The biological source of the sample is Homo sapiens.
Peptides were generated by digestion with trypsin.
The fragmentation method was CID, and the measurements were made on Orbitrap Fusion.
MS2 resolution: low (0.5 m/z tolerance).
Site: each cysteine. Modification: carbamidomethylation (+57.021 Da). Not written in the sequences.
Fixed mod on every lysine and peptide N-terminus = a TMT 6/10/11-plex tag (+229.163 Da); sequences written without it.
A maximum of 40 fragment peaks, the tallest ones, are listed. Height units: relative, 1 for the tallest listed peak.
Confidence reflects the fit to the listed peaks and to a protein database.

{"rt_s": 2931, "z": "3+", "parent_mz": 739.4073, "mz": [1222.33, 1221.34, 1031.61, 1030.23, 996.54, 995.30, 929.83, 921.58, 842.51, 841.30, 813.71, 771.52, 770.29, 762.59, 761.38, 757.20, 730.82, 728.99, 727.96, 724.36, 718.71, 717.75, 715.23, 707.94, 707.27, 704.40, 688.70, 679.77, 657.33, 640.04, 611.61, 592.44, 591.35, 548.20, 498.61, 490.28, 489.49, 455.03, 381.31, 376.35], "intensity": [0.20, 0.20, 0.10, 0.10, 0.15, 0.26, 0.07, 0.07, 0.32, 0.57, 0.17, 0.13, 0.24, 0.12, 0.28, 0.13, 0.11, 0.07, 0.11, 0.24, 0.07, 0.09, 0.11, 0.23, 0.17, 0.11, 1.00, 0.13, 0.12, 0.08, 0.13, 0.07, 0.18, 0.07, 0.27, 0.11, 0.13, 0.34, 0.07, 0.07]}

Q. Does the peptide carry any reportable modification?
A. No modification to report.

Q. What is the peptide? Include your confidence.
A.
* ESGPGIAPGPEPHGLTNK, probability 99%

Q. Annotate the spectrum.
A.
| m/z | ion |
|---|---|
| 376.35 | y1 |
| 381.31 | y5++ |
| 498.61 | b9++ or y7++ |
| 591.35 | y3 |
| 592.44 | y3 isotope |
| 611.61 | y9++ or b11++ |
| 640.04 | y10++ |
| 657.33 | b5 |
| 688.70 | y11++ |
| 704.40 | y4 |
| 724.36 | y12++ |
| 757.20 | b14++ |
| 761.38 | y5 |
| 770.29 | b6 |
| 813.71 | b15++ |
| 841.30 | b7 |
| 929.83 | y17++ |
| 995.30 | b9 or y7 |
| 1221.34 | b11 or y9 |

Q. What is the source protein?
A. Receptor tyrosine-protein kinase erbB-3 (ERBB3, P21860), residues 981 to 998.

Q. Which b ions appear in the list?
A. b5, b6, b7, b14 and b15.

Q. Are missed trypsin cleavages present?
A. Zero missed sites.

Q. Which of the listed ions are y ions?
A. y1, y3, y4, y5, y10, y11, y12 and y17.